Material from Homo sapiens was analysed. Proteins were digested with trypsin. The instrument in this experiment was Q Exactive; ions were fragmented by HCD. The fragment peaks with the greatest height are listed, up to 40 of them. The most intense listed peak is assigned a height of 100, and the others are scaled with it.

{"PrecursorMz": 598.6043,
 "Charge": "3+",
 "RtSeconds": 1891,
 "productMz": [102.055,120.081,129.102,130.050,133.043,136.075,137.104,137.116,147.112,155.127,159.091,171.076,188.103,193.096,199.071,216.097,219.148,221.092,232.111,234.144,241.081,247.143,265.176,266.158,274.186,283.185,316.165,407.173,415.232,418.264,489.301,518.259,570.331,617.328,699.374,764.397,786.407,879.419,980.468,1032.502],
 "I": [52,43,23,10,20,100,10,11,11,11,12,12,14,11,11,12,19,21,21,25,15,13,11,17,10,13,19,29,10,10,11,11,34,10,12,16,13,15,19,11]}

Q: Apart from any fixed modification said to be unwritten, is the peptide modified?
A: Yes, this peptide has carbamidomethylation on C3 and a heavy SILAC label on K15.

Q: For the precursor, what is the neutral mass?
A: From (m/z − 1.00728) × 3 we get 1792.791 Da.

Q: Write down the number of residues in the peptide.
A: Residues: 15.

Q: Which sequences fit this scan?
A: VFC[+57.0215]VEEEDSESSLQK[+8.0142]
How sure: firm, 99%
Runners-up: -

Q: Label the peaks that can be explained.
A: 102.055 imm. E | 120.081 imm. F | 133.043 imm. C(cam) | 137.116 y1-H2O+ | 155.127 y1+ | 219.148 a2+ | 247.143 b2+ | 265.176 y2-H2O+ | 266.158 y2-NH3+ | 283.185 y2+ | 407.173 b3+ | 570.331 y5+ | 699.374 y6+ | 786.407 y7+

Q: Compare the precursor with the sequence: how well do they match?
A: Referenced to the computed m/z of 598.6045, the error is -0.3 ppm.

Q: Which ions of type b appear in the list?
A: b2 and b3.

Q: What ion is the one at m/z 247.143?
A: m/z 247.143 is identified as b2+, representing the first 2 residues (VF), charge 1+.

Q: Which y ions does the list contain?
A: y1, y2, y5, y6 and y7.